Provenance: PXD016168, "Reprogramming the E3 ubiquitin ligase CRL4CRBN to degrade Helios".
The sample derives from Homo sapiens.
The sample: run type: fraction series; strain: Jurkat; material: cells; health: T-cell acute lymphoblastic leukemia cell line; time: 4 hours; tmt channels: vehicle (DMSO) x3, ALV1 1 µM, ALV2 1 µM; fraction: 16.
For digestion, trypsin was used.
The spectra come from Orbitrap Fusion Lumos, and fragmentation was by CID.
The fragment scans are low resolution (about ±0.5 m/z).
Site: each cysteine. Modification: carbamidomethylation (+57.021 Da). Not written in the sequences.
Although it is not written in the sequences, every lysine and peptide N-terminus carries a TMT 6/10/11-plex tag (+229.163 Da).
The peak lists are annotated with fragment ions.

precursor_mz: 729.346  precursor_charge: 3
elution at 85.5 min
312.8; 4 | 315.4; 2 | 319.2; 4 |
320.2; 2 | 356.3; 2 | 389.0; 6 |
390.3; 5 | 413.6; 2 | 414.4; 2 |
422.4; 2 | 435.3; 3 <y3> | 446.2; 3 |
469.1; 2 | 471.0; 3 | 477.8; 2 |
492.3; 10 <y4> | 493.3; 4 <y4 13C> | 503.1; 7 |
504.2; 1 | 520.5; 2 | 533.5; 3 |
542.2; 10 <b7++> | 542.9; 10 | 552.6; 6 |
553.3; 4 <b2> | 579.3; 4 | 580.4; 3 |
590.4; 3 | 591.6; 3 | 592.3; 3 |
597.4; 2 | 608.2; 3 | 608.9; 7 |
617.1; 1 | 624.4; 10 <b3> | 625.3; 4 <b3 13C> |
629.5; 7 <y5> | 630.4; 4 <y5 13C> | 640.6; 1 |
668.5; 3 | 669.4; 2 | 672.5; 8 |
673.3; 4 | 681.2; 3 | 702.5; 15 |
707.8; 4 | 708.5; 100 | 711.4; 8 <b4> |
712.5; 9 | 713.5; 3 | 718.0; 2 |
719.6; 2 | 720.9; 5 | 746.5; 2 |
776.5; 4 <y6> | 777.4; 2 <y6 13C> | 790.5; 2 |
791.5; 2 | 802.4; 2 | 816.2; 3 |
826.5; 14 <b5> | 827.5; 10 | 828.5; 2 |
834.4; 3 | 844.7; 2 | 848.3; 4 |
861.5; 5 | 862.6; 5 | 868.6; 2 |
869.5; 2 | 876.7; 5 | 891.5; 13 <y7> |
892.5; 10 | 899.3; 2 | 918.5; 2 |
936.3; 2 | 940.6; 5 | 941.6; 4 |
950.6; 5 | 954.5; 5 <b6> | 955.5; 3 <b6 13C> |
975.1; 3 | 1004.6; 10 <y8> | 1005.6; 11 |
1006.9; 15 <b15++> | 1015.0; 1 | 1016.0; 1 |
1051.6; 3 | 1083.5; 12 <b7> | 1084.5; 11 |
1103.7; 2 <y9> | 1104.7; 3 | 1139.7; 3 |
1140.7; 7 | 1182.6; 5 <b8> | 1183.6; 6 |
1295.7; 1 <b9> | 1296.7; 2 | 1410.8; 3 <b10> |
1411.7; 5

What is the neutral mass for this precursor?
2185.016 Da, where the mass equals 3 times (m/z − 1.00728).

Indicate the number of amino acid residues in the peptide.
It contains 16 residues.

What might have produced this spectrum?
CYASDQEVLDM[Oxidation]HGFLR (prob. 99%)

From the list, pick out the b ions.
b2, b3, b4, b5, b6, b7, b8, b9, b10 and b15.

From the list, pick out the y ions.
y3, y4, y5, y6, y7, y8 and y9.

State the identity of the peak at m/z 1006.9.
Identity of m/z 1006.9: b15++ - the first 15 residues (CYASDQEVLDMHGFL), charge 2+.

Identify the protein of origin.
Protein PML (PML, P29590), residues 338 to 353.